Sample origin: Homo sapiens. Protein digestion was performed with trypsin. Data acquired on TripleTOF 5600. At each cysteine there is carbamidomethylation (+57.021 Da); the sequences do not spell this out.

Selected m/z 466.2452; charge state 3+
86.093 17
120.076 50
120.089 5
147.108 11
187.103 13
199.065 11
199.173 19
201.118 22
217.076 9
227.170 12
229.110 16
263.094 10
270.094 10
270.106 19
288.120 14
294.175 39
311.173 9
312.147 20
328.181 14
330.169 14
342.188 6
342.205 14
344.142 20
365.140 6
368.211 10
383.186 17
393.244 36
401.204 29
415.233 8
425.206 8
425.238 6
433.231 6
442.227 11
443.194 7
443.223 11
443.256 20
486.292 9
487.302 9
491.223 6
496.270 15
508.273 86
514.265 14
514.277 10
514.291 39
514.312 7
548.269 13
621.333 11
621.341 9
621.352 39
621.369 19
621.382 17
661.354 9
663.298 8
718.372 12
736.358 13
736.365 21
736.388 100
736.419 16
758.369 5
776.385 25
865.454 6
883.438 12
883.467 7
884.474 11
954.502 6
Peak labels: 294.18 is y2, 393.24 is y3, 508.27 is y4, 621.37 is y5, 736.39 is y6, 883.47 is y7, 442.23 is y7++, 954.50 is y8, 342.21 is b3, 443.26 is b4, 514.29 is b5, 661.35 is b6, 776.39 is b7, 718.37 is y6-H2O, 865.45 is y7-H2O, 433.23 is y7-H2O++, 425.24 is b4-H2O, 496.27 is b5-H2O, 758.37 is b7-H2O, 486.29 is a5, 288.12 is int. DTA, 330.17 is int. LDT, 401.20 is int. LDTA
Candidate: LLDTAFDLDVFK
Confidence in the match: 99%
Modified residues: none
Molecular formula: C66H101N13O20
Theoretical neutral mass: 1395.7286 Da
Precursor error: -10.6 ppm
Bond coverage: 8 of 11
From protein: 2-oxoglutarate dehydrogenase complex component E1 (OGDH, Q02218)
Neutral mass: 1395.714 Da
Order taken from the database: L1-D3, F11-K12